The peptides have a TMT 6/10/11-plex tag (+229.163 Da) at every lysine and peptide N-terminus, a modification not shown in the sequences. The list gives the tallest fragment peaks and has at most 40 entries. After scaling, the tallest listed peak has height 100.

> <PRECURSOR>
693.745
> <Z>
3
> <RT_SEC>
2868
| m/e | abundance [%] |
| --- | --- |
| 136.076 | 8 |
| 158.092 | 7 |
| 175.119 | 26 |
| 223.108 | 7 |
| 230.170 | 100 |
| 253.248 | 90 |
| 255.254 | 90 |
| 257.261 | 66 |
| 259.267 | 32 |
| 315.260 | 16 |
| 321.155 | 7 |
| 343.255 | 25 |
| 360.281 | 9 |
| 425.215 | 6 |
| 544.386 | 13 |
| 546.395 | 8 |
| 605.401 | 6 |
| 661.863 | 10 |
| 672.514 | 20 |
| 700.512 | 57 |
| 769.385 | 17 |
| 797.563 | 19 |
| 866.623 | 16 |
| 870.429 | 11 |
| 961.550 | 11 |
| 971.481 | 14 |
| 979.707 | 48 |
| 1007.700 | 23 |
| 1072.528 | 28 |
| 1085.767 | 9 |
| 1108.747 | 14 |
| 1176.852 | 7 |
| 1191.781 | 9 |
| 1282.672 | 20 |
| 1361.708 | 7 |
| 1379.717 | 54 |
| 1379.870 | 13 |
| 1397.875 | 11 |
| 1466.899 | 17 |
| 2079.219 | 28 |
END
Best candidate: LKPPITTTSSAVSYR
Probability: 0.99
Mods: only the fixed ones
Calculated mass: 2078.2141 Da
Explained intensity: 62%
Source protein: Dihydroorotase, mitochondrial (KIW84_073797, A0A9D4VPV0)
Residues: 41-55
Species: Pisum sativum
Neutral mass: 2078.213 Da
Peptide ends: one end was not made by the enzyme
Annotation:
mz,ion
175.119,y1
425.215,y3
769.385,y7
870.429,y8
971.481,y9
1072.528,y10
1282.672,y12
1379.717,y13
343.255,b1
700.512,b2
797.563,b3
1007.700,b5
1108.747,b6
605.401,b7^2+
1397.875,b9
158.092,y1-NH3
321.155,y2-NH3
1361.708,y13-H2O
1191.781,b7-H2O
1379.870,b9-H2O
1466.899,b10-H2O
315.260,a1
672.514,a2
979.707,a5
2079.219,precursor
136.076,immonium Y
230.170,intact tag

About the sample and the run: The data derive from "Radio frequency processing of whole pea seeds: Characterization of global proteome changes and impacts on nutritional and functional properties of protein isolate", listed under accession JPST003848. In terms of species, the sample is from Lathyrus oleraceus subsp. oleraceus. Sample details: material: seed protein isolate. Protease used: trypsin. Tandem mass spectra were obtained on Q Exactive.